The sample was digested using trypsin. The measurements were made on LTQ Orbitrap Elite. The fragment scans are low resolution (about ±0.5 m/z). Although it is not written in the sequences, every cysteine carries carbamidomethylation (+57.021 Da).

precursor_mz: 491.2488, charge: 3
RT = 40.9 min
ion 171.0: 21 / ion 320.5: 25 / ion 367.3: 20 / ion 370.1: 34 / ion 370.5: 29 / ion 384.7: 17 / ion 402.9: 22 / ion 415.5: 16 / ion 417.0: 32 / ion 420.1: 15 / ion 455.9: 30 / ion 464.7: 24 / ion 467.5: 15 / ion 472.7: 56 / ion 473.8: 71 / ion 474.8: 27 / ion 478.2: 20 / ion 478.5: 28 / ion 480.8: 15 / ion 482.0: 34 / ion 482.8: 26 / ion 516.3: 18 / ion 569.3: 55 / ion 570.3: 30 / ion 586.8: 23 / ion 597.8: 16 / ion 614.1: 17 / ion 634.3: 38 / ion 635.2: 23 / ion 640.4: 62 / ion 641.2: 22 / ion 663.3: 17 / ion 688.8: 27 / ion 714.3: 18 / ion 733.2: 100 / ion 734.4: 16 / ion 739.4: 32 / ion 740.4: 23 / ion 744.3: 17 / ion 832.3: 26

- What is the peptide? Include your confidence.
  HYFDAVVAADHVK
Confidence: secure, 99%
Other possibilities: none found

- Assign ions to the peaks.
  367.3 → b6^2+
370.1 → y7^2+
417.0 → b7^2+
420.1 → a3 or y8^2+
569.3 → y5
586.8 → y11^2+
634.3 → b5
640.4 → y6
641.2 → y6 M+1
663.3 → b12^2+
733.2 → b6
734.4 → b6 M+1
739.4 → y7
832.3 → b7

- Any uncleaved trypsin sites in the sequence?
  Zero.